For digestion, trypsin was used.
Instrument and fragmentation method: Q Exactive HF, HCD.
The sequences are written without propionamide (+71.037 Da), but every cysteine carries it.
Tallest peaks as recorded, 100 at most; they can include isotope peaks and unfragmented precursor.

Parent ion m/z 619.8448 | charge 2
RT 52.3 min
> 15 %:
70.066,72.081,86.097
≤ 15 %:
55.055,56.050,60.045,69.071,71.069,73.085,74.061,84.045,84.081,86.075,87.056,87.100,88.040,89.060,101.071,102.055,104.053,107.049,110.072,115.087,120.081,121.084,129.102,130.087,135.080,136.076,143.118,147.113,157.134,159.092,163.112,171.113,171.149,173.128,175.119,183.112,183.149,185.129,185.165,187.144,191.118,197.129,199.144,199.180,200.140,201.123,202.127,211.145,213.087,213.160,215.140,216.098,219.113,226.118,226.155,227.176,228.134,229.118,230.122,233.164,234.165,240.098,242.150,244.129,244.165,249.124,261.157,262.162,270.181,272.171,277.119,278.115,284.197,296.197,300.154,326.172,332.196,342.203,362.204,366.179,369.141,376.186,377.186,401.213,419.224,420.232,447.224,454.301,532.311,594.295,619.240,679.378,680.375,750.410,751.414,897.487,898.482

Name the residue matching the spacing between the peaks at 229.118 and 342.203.
gap=113.085; residue=leucine or isoleucine (L/I); residue mass=113.084

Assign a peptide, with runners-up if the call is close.
IDIFAFIGTNK
Probability correct: 99%
Alternatives: nothing close

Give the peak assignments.
86.097 = L/I immonium; 229.118 = b2; 120.081 = F immonium; 201.123 = a2; 261.157 = y2; 87.100 = L/I immonium isotope; 84.081 = K-NH3 immonium; 129.102 = y1-H2O; 419.224 = y4; 219.113 = internal-FA; 74.061 = T immonium; 147.113 = y1; 750.410 = y7; 679.378 = y6; 532.311 = y5; 87.056 = N immonium; 366.179 = internal-FAF; 342.203 = b3; 362.204 = y3; 401.213 = y4-H2O; 897.487 = y8; 376.186 = internal-DIF; 447.224 = internal-DIFA; 230.122 = b2 isotope; 751.414 = y7 isotope; 332.196 = internal-IFA; 420.232 = y4 isotope; 130.087 = y1-NH3; 244.129 = y2-NH3; 143.118 = internal-IG-CO; 121.084 = F immonium isotope; 171.113 = internal-IG; 680.375 = y6 isotope; 191.118 = internal-FA-CO; 262.162 = y2 isotope; 202.127 = a2 isotope; 88.040 = D immonium; 377.186 = internal-DIF isotope; 216.098 = internal-TN

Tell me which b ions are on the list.
b2 and b3.

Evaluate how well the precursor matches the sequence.
+3.5 ppm, based on a calculated m/z of 619.8426.

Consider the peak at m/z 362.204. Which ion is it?
m/z 362.204 is labelled y3, which refers to the last 3 residues (TNK), charge 1+.